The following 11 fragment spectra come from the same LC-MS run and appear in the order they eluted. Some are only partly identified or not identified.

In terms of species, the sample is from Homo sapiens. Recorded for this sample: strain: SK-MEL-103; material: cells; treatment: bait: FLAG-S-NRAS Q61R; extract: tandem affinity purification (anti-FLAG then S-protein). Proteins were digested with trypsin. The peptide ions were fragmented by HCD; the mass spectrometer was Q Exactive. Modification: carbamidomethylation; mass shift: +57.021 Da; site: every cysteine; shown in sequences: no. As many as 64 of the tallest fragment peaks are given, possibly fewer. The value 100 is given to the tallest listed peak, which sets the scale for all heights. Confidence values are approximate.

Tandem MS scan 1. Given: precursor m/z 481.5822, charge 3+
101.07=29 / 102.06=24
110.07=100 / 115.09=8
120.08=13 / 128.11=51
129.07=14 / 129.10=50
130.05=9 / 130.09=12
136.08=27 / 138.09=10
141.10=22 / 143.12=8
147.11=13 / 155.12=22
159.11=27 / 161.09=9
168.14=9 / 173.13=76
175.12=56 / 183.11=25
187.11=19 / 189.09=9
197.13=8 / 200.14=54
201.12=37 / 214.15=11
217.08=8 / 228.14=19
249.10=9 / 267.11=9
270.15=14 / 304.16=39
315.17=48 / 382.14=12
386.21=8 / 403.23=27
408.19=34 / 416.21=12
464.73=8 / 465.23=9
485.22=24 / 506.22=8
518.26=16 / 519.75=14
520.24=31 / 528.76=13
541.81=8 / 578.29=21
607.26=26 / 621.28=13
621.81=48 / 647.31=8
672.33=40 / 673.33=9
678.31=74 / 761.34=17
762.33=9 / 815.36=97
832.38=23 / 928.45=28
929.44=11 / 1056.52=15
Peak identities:
175.12	y1+ +R
304.16	y2+ +E
520.24	y4+ +SE
621.28	y5+ +T
678.31	y6+ +G
815.36	y7+ +H
408.19	y7++
928.45	y8+ +I
464.73	y8++
1056.52	y9+ +Q
528.76	y9++
578.29	y10++ +V
621.81	y11++ +S
672.33	y12++ +T
201.12	b2+ +VT
519.75	y9-H2O++
183.11	b2-H2O+
270.15	b3-H2O+
173.13	a2+
159.11	internal SV-CO
161.09	internal TS-CO
187.11	internal SV
189.09	internal TS
217.08	internal SE
315.17	internal SVQ
416.21	internal TSVQ
101.07	imm Q
102.06	imm E
110.07	imm H
465.23	y8++ isotope
Suggested sequence: VTSVQIHGTSEER [99%]
Mods: none
Error: +6.0 ppm
Backbone bonds with an ion: 11 of 12
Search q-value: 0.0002
Species: Homo sapiens
Likely also present: NIDEHANEDVER [z=3] - b2+ 228.14, y3+ 403.23, y4+ 518.26, y5+ 647.31, y6+ 761.34, y7+ 832.38

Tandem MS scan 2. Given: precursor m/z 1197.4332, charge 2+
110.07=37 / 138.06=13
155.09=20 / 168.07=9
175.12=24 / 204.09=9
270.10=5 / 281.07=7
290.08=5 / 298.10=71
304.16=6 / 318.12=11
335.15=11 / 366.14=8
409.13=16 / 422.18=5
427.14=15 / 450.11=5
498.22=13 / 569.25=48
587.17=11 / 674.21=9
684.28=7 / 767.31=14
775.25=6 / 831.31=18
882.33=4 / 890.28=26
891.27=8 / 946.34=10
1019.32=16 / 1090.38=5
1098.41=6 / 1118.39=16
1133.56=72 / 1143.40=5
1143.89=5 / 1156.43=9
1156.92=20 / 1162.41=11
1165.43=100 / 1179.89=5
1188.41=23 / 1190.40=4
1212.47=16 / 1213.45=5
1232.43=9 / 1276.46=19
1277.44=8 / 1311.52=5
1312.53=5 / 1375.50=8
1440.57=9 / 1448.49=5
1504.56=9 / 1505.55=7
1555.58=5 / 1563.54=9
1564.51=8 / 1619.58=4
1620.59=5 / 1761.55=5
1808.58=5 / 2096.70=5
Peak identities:
175.12	y1+ +R
335.15	y2+ +C
498.22	y3+ +Y
569.25	y4+ +A
684.28	y5+ +D
831.31	y6+ +M[+15.9949]
946.34	y7+ +D
1162.41	y9+ +SE
1276.46	y10+ +N
1504.56	y12+ +EV
298.10	b2+ +HC
427.14	b3+ +E
587.17	b4+ +C
674.21	b5+ +S
775.25	b6+ +T
890.28	b7+ +D
1019.32	b8+ +E
1118.39	b9+ +V
1232.43	b10+ +N
1563.54	b13+ +SED
318.12	y2-NH3+
767.31	y6-CH4SO+
1212.47	y10-CH4SO+
1311.52	y11-CH4SO+
1440.57	y12-CH4SO+
409.13	b3-H2O+
1808.58	b15-NH3+
270.10	a2+
1165.43	p-CH4SO++
1188.41	p-H2O++
290.08	internal CE
450.11	internal CEC
110.07	imm H
1312.53	y11-CH4SO+ isotope
Suggested sequence: HCECSTDEVNSEDM[+15.9949]DAYCR [99%]
Mods: oxidation on M14
Error: +9.1 ppm
Backbone bonds with an ion: 16 of 18
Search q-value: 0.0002
Species: Homo sapiens

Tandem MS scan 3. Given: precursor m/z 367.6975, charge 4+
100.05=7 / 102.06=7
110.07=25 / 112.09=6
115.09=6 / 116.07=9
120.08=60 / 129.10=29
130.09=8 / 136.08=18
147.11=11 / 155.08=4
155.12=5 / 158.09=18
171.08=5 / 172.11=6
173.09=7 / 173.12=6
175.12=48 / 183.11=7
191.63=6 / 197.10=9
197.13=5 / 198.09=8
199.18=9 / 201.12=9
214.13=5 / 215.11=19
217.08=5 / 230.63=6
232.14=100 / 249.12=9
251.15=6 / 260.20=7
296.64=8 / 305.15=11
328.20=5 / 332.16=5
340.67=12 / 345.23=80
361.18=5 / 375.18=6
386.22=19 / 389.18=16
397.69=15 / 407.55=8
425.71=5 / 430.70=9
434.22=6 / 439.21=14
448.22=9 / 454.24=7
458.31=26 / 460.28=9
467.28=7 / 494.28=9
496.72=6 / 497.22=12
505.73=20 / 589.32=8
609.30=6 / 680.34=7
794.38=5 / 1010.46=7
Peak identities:
175.12	y1+ +R
232.14	y2+ +G
345.23	y3+ +I
173.12	y3++
458.31	y4+ +L
494.28	b4+
609.30	b5+ +D
305.15	b5++
680.34	b6+ +A
340.67	b6++
794.38	b7+ +N
397.69	b7++
448.22	b8++ +T
1010.46	b9+ +D
505.73	b9++
375.18	b10+++ +L
158.09	y1-NH3+
214.13	y2-H2O+
215.11	y2-NH3+
328.20	y3-NH3+
296.64	b5-NH3++
332.16	b6-NH3++
389.18	b7-NH3++
439.21	b8-H2O++
496.72	b9-H2O++
497.22	b9-NH3++
217.08	internal TD
251.15	internal LH
110.07	imm H
112.09	imm R-NH3
Suggested sequence: KDLHDANTDLIGR [99%]
Mods: none
Error: +8.9 ppm
Backbone bonds with an ion: 9 of 12
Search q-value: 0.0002
Species: Homo sapiens

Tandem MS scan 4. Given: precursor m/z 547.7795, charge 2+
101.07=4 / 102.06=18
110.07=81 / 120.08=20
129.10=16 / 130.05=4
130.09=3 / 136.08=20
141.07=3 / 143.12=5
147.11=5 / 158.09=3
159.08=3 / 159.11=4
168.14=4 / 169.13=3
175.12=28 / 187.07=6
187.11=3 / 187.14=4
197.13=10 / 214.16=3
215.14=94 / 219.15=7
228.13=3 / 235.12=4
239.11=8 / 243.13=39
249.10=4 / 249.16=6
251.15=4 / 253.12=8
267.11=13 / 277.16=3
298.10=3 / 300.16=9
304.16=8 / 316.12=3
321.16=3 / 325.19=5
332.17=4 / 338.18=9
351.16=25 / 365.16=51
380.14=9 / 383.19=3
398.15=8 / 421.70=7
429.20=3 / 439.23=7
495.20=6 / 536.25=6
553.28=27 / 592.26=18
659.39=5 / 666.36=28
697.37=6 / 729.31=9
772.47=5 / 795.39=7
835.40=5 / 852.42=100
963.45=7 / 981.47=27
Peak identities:
175.12	y1+ +R
338.18	y2+ +Y
439.23	y3+ +T
553.28	y4+ +N
666.36	y5+ +I
795.39	y6+ +E
852.42	y7+ +G
981.47	y8+ +E
243.13	b2+ +LE
300.16	b3+ +G
429.20	b4+ +E
158.09	y1-NH3+
321.16	y2-NH3+
536.25	y4-NH3+
835.40	y7-NH3+
963.45	y8-H2O+
215.14	a2+
159.08	internal EG-CO
187.07	internal EG
228.13	internal IN
298.10	internal EGE-H2O
316.12	internal EGE
102.06	imm E
136.08	imm Y
Suggested sequence: LEGEINTYR [99%]
Mods: none
Error: +3.7 ppm
Backbone bonds with an ion: 8 of 8
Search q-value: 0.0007
Species: Homo sapiens

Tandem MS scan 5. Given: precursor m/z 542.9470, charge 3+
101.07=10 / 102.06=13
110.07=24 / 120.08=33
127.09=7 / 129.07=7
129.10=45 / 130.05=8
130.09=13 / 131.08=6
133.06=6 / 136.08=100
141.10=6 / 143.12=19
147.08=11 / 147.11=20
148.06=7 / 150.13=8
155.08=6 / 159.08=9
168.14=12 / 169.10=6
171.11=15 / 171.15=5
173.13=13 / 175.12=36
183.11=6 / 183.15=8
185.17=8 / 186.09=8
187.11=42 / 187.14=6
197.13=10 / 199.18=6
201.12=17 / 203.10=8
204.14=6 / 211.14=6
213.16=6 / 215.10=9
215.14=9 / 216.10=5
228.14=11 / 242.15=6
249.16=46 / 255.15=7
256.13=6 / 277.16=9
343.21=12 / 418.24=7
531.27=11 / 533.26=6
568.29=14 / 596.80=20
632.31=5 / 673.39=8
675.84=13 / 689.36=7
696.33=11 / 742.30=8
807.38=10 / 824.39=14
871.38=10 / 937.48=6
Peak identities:
175.12	y1+ +R
418.24	y3+ +KD
533.26	y4+ +D
696.33	y5+ +Y
824.39	y6+ +Q
937.48	y7+ +L
568.29	y9++ +PT
596.80	y10++ +G
675.84	y12++ +SA
277.16	b2+ +YL
249.16	a2+
216.10	internal SAG
256.13	internal GPT
101.07	imm Q
136.08	imm Y
Suggested sequence: YLSAGPTLQYDKDR [99%]
Mods: none
Error: +8.7 ppm
Backbone bonds with an ion: 9 of 13
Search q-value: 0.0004
Species: Homo sapiens

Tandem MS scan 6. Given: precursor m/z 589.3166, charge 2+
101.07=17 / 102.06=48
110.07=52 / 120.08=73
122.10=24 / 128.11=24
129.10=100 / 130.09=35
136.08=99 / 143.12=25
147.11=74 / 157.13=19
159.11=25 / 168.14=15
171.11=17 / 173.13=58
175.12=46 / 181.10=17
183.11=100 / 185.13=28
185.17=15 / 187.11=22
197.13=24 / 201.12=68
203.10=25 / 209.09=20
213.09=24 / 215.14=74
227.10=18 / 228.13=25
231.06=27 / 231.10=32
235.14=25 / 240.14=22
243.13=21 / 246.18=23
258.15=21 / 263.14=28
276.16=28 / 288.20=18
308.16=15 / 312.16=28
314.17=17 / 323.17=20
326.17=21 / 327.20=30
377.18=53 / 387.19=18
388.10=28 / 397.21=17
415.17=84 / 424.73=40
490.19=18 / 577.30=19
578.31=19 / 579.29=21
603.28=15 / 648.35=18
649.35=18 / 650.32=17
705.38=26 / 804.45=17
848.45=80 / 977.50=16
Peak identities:
147.11	y1+ +K
246.18	y2+ +V
848.45	y7+
424.73	y7++
977.50	y8+ +E
201.12	b2+ +VT
129.10	y1-H2O+
130.09	y1-NH3+
183.11	b2-H2O+
312.16	b3-H2O+
173.13	a2+
490.19	internal PYND
603.28	internal PYNDL
102.06	imm E
136.08	imm Y
Suggested sequence: VTEPYNDLVK [60%]

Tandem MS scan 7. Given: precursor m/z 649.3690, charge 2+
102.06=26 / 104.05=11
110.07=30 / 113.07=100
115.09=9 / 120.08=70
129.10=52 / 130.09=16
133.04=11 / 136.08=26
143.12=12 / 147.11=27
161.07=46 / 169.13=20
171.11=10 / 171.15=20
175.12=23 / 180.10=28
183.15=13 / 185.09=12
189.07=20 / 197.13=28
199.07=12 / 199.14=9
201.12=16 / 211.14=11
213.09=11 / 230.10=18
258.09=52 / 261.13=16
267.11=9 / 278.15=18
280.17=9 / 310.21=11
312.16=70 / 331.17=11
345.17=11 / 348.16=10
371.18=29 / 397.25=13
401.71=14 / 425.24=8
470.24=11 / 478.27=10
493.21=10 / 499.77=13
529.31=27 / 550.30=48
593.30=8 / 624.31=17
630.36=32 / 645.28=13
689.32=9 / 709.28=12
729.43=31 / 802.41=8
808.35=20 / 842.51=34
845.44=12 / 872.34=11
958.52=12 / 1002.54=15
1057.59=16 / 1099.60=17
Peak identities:
175.12	y1+ +R
529.31	y5+
630.36	y6+ +T
729.43	y7+ +V
842.51	y8+ +L
1002.54	y9+ +C
1099.60	y10+ +P
550.30	y10++
199.14	b2+ +VV
171.15	a2+
133.04	imm C(cam)
Suggested sequence: VVPCLVTPVTGR [95%]
Mods: only the fixed ones
Error: +0.8 ppm
Backbone bonds with an ion: 7 of 11
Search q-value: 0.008
Species: Homo sapiens

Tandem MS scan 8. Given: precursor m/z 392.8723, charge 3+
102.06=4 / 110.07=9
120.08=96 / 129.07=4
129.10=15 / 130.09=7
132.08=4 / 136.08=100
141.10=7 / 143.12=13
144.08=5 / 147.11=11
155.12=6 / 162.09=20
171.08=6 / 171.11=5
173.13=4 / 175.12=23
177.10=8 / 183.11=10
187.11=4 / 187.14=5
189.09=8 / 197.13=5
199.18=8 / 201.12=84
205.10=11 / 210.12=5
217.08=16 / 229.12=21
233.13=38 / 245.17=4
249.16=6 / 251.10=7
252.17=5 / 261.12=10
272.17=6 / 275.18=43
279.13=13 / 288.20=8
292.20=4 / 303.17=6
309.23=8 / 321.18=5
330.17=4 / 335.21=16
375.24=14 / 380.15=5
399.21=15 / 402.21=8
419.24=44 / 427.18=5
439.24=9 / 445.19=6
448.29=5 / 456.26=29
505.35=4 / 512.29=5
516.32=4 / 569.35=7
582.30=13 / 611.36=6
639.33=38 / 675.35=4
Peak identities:
175.12	y1+ +R
288.20	y2+ +L
201.12	b2+ +TV
330.17	b3+ +E
445.19	b4+ +D
183.11	b2-H2O+
427.18	b4-H2O+
173.13	a2+
102.06	imm E
Suggested sequence: TVEDVM[+15.9949]TPLR [98%]
Mods: oxidation on M6
Error: +8.0 ppm
Backbone bonds with an ion: 5 of 9
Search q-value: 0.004
Species: Homo sapiens

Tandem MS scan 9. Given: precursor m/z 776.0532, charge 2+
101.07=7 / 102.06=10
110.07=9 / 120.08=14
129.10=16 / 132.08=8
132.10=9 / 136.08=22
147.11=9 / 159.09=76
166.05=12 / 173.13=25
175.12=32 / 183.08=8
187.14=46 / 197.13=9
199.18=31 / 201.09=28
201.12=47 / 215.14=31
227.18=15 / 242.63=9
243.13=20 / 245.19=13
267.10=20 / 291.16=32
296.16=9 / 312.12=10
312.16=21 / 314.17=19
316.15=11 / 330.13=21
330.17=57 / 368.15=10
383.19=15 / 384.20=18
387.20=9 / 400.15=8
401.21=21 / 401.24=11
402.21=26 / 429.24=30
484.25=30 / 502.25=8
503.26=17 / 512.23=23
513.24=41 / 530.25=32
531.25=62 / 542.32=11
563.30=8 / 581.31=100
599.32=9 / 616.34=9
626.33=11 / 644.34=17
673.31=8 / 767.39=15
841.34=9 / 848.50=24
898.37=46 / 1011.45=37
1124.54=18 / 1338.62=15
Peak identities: no assignments
Suggested sequence: no reliable match
A peptide near this m/z would explain some peaks: ITDVIIGFQACCR [z=2] - y1+ 175.12, b2+ 215.14, b3+ 330.17, b4+ 429.24, b5+ 542.32, y6+ 841.34, y7+ 898.37, y8+ 1011.45, y9+ 1124.54

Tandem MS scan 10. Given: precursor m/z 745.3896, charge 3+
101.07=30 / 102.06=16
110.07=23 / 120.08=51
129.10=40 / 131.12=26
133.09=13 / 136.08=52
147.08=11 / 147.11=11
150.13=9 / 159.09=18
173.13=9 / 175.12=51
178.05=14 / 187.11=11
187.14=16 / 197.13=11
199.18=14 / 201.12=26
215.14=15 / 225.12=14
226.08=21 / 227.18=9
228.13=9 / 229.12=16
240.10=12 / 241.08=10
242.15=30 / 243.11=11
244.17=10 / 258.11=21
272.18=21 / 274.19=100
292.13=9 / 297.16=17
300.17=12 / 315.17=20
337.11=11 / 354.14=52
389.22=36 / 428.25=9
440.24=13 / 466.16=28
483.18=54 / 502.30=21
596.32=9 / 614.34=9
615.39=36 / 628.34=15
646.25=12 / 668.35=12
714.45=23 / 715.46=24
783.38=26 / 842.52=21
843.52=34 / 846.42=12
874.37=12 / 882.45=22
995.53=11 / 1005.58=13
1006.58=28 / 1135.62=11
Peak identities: no assignments
Suggested sequence: unassigned

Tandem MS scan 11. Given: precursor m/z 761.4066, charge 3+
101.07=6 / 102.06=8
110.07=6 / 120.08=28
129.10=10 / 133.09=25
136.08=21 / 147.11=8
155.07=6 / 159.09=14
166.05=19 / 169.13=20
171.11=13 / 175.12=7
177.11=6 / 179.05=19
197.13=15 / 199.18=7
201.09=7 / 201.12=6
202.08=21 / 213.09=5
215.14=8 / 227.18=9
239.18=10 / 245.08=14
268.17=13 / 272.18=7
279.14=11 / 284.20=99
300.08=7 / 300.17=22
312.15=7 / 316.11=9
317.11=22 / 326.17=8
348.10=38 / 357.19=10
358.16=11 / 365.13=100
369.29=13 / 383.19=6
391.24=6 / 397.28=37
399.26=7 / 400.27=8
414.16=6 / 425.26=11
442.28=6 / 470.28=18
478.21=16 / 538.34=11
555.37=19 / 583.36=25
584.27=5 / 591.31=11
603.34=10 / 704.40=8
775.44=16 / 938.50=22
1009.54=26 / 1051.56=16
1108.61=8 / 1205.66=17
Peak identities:
147.11	y1+ +K
391.24	y3+ +ML
704.40	y6+ +LAE
775.44	y7+ +A
938.50	y8+ +Y
1009.54	y9+ +A
1108.61	y10+ +V
1205.66	y11+ +P
603.34	y11++
129.10	y1-H2O+
102.06	imm E
120.08	imm F
136.08	imm Y
Suggested sequence: FSIVGTRSNDPVAYALAEMLK [90%]
Mods: none
Error: +8.9 ppm
Backbone bonds with an ion: 8 of 20
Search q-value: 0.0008
Species: Homo sapiens